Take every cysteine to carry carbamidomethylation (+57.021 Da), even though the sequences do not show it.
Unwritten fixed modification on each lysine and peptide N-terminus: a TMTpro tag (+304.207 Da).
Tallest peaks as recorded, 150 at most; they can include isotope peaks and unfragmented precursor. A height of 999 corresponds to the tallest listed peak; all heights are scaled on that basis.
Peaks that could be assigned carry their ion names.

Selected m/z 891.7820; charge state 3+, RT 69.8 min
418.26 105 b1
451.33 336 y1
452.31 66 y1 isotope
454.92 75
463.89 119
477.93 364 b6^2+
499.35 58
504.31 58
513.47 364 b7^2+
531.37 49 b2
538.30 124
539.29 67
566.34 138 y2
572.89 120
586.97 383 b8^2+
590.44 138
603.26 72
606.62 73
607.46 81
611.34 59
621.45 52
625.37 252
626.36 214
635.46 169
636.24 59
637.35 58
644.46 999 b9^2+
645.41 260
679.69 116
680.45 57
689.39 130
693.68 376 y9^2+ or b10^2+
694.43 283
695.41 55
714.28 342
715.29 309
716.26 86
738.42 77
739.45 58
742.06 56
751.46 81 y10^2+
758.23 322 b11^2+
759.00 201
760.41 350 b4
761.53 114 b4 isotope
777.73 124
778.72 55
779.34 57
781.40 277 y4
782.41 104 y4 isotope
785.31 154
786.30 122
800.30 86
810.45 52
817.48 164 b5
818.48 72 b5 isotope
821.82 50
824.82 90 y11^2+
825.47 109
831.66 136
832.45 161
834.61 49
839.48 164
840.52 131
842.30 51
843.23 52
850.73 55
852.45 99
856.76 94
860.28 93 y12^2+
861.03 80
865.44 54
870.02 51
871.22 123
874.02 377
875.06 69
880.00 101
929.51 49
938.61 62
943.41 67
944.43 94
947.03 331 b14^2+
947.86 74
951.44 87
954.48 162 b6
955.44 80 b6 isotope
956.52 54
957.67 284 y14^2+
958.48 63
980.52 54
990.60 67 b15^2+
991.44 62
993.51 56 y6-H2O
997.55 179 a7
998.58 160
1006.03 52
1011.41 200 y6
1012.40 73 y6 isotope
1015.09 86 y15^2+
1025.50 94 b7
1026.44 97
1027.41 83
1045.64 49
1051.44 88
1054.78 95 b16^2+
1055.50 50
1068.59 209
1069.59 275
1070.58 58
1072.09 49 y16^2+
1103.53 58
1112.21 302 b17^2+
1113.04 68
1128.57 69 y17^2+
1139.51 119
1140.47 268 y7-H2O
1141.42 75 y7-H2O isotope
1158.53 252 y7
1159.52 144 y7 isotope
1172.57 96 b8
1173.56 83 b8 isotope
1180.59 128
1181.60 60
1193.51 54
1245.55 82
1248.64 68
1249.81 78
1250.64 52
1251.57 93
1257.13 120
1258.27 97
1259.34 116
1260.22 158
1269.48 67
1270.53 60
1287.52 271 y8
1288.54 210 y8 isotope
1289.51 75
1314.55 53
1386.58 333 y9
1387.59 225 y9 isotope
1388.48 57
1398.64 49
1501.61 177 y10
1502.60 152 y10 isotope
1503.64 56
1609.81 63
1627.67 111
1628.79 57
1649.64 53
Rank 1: ILNN(deam)GHAFN(deam)VEFDDSQDK
Confidence: high, 95%
Mass error: +1.0 ppm | Intensity explained: 47% | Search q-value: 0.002 | Protein's organism: Homo sapiens | Observed mass: 2672.324 Da | Order not shown by the fragments: none

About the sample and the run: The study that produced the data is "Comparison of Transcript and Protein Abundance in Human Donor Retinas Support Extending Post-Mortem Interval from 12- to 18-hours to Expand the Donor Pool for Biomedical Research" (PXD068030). The sample derives from Homo sapiens. Conditions of this sample: material: retina (macular punch inferior to fovea); mixed in multiplex: post-mortem interval 12 h and 18 h, 7 donors; fraction: high pH fraction 22% acetonitrile. Proteins were digested with trypsin. Data were collected with CID fragmentation on Orbitrap Eclipse. The fragment scans are low resolution (about ±0.5 m/z).